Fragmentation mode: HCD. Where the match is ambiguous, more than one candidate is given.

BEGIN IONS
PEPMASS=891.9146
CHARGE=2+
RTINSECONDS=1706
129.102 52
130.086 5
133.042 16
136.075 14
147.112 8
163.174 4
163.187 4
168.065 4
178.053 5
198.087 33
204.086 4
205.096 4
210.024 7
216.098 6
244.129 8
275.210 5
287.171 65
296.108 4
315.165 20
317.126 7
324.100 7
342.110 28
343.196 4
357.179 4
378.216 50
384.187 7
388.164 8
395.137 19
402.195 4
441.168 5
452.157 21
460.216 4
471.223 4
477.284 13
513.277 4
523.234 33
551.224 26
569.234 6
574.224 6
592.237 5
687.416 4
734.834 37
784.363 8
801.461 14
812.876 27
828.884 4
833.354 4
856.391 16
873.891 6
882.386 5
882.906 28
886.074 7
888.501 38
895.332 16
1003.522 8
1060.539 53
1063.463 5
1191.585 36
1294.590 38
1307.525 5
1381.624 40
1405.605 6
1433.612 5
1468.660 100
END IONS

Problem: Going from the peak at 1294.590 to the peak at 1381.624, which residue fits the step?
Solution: The residue mass of serine (S) is 87.032, which matches the gap of 87.034.

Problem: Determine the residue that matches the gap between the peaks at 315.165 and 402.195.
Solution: For a gap of 87.030, the match is serine (S), with residue mass 87.032.

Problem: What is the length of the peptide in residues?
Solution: Length: 19 residues.

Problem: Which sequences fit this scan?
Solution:
1) ASGVSSCMGDSGGPLVCKK | 99%

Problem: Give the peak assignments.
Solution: 129.102 y1-H2O; 130.086 y1-NH3; 147.112 y1; 198.087 b3-H2O; 216.098 b3; 244.129 int. SGV; 275.210 y2; 287.171 a4; 315.165 b4; 378.216 y3; 384.187 b5-H2O; 402.195 b5; 471.223 b6-H2O; 477.284 y4; 574.224 b7-H2O; 592.237 b7; 687.416 y6; 734.834 y15++; 784.363 y16++; 801.461 y8; 812.876 y17++; 856.391 y18++; 882.906 precursor-H2O++; 888.501 y9; 895.332 b10; 1003.522 y10; 1060.539 y11; 1191.585 y12; 1294.590 y13; 1381.624 y14; 1405.605 b16; 1468.660 y15

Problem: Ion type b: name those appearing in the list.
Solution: b3, b4, b5, b7, b10 and b16.